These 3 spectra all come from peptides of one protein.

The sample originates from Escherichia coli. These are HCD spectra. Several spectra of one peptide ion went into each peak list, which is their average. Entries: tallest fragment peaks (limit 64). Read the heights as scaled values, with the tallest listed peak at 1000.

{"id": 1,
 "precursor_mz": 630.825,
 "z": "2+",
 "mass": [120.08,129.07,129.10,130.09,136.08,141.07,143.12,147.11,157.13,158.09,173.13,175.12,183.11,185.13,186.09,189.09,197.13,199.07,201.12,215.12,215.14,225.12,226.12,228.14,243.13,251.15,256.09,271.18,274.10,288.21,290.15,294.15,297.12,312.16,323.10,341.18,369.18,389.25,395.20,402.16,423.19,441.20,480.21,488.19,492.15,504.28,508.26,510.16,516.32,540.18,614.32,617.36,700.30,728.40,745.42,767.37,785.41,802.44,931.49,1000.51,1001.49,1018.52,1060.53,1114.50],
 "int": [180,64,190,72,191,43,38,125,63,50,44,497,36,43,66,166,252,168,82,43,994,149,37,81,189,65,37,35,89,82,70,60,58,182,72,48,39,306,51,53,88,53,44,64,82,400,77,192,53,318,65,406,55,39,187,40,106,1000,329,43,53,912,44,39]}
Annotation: 175.12 = y1 +R | 288.21 = y2 +L | 389.25 = y3 +T | 504.28 = y4 +D | 617.36 = y5 +I | 745.42 = y6 +Q | 802.44 = y7 +G | 931.49 = y8 +E | 1018.52 = y9 +S | 243.13 = b2 +EL | 158.09 = y1-NH3 | 271.18 = y2-NH3 | 728.40 = y6-NH3 | 785.41 = y7-NH3 | 1000.51 = y9-H2O | 1001.49 = y9-NH3 | 225.12 = b2-H2O | 312.16 = b3-H2O | 441.20 = b4-H2O | 215.14 = a2 | 173.13 = internal LS-CO | 183.11 = internal LS-H2O | 186.09 = internal GQ | 201.12 = internal LS | 256.09 = internal SEG-H2O | 274.10 = internal SEG | 402.16 = internal SEGQ
Putative IDs:
  ELSEGQIDTLR 99%

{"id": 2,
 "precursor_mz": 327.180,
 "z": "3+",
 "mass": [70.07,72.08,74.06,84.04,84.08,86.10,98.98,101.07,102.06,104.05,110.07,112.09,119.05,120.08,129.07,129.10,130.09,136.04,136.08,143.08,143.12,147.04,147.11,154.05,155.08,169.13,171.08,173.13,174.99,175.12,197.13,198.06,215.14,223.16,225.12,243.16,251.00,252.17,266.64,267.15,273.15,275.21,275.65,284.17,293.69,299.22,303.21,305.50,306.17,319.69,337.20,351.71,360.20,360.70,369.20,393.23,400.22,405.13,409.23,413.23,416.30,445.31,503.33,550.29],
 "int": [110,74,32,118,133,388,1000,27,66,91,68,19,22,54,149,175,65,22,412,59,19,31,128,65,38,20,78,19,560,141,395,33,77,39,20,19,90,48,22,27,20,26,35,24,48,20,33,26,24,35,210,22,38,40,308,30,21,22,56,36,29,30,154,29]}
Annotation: 175.12 = y1 +R | 303.21 = y2 +K | 416.30 = y3 +I | 503.33 = y4 +S | 252.17 = y4++ | 369.20 = y6++ +SM[+15.9949] | 284.17 = y7+++ +I | 243.16 = y4-H2O++ | 337.20 = y6-CH4SO++ | 360.20 = y6-H2O++ | 225.12 = b2-H2O | 102.06 = a1 | 215.14 = a2 | 84.04 = E-H2O immonium | 84.08 = K-NH3 immonium | 86.10 = L/I immonium | 104.05 = M immonium | 112.09 = R-NH3 immonium
Putative IDs:
  EISM[+15.9949]SIKR 99%

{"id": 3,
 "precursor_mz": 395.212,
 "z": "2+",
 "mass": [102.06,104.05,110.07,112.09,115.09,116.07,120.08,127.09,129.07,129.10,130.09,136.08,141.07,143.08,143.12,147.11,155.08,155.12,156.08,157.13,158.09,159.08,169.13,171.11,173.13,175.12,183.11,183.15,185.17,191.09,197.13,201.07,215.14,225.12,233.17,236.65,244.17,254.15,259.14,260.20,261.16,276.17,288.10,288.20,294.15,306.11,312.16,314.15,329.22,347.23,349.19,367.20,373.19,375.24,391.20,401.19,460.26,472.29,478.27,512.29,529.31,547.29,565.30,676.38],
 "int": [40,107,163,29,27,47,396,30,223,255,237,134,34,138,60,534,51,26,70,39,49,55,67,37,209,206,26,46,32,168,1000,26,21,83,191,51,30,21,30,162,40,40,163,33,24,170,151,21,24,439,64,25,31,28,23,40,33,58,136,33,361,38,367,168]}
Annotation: 147.11 = y1 +K | 260.20 = y2 +I | 347.23 = y3 +S | 478.27 = y4 +M | 565.30 = y5 +S | 225.12 = b2 +E[-18.0106]I | 312.16 = b3 +S | 129.10 = y1-H2O | 130.09 = y1-NH3 | 329.22 = y3-H2O | 460.26 = y4-H2O | 547.29 = y5-H2O | 294.15 = b3-H2O | 197.13 = a2 | 288.10 = internal SMS-H2O | 306.11 = internal SMS | 104.05 = M immonium
Putative IDs:
  E[-18.0106]ISMSIK 99%

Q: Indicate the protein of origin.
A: Small ribosomal subunit protein uS13 (rpsM, P0A7S9).

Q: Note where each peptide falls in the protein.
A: ELSEGQIDTLR (47-57), EISMSIK (72-78), EISMSIKR (72-79).

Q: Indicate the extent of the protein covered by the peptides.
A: 16% (19 of 118 residues).